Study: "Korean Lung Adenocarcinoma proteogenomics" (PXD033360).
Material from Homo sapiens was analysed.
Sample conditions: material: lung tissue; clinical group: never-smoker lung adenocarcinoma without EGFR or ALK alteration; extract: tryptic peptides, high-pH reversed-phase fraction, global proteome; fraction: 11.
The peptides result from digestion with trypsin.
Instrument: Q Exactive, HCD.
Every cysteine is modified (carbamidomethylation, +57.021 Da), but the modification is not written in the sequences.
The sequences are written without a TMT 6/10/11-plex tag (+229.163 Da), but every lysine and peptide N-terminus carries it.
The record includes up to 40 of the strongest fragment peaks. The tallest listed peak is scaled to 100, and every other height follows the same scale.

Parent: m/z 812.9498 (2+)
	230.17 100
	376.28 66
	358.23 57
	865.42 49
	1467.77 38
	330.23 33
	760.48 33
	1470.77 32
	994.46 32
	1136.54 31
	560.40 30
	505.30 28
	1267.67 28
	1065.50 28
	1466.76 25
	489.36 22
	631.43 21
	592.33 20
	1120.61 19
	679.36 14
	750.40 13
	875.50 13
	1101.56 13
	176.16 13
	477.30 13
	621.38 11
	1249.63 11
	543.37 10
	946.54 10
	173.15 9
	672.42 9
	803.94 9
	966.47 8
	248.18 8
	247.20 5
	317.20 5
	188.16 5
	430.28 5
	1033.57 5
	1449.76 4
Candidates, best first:
1) QFSSADEAALK: 99%
Elemental formula: C66[13C]8H119N15[15N]2O23
Calculated mass: 1623.8874 Da
Precursor mass error: -1.4 ppm
Explained intensity: 79%
Backbone bonds with an ion: 10 of 10
Protein match: Methylcrotonoyl-CoA carboxylase beta chain, mitochondrial (MCCC2, Q9HCC0)
Explained peaks:
230.17	intact tag
330.23	a1
358.23	b1
376.28	y1
477.30	a2
489.36	y2
505.30	b2
543.37	y3-NH3
560.40	y3
592.33	b3
631.43	y4
679.36	b4
750.40	b5
760.48	y5
803.94	parent-H2O++
865.42	b6
875.50	y6
946.54	y7
966.47	a7
994.46	b7
1033.57	y8
1065.50	b8
1120.61	y9
1136.54	b9
1249.63	b10
1267.67	y10